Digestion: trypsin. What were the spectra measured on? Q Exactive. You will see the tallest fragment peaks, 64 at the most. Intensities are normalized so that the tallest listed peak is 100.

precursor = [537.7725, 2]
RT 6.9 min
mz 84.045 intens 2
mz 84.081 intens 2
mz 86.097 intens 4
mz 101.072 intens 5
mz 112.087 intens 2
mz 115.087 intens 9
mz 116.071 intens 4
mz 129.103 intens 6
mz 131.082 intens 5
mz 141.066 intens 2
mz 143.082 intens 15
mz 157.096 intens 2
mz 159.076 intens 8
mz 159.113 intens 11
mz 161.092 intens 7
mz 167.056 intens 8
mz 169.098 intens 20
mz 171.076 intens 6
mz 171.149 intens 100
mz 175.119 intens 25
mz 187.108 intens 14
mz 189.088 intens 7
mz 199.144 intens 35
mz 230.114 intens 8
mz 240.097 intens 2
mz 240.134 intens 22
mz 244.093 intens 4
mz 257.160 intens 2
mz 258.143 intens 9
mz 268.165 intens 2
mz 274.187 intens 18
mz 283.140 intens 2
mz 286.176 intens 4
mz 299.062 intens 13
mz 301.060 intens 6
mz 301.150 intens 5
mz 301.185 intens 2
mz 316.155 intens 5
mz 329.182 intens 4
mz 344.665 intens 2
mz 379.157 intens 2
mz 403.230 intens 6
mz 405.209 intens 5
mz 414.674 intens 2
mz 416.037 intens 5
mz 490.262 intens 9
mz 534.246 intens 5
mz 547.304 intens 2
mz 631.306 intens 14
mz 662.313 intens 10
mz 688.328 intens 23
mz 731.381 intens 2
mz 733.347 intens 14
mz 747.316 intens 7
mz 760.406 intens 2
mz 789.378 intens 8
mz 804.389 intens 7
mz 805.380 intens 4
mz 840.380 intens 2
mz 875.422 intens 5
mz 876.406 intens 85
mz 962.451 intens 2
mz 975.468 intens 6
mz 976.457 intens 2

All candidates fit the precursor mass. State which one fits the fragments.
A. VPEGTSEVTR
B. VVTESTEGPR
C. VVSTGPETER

Select C (VVSTGPETER).

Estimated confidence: 0.99
Matched peaks:
84.045	immonium E-H2O
112.087	immonium R-NH3
131.082	internal-TG-CO
141.066	internal-TG-H2O
159.076	internal-TG
159.113	internal-VS-CO
161.092	internal-ST-CO
169.098	internal-VS-H2O
171.076	internal-ST-H2O
171.149	a(2)
175.119	y(1)
187.108	internal-VS
189.088	internal-ST
199.144	b(2)
268.165	b(3)-H2O
286.176	b(3)
316.155	y(5)^2
344.665	y(6)^2
405.209	y(3)
534.246	y(4)
631.306	y(5)
688.328	y(6)
789.378	y(7)
876.406	y(8)
975.468	y(9)